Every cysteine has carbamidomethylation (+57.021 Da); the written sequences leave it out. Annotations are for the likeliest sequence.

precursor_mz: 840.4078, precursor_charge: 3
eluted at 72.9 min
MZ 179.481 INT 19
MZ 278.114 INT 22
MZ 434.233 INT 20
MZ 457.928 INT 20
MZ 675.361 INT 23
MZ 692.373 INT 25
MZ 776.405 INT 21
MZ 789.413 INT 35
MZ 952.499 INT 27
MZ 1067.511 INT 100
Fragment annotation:
y4 434.233
y8 952.499
y9 1067.511
b6 692.373
b7 789.413
internal YN 278.114
Proposed peptide: KYEGLTPATDYNVDYNLQASTR
Probability correct: 60%
Lower-ranked matches: something else [40%]

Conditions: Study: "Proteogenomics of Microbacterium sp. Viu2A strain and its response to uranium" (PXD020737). The sample was taken from Microbacterium sp. Recorded for this sample: strain: Viu2A. Digestion enzyme: trypsin. Mass spectrometer: Q Exactive HF.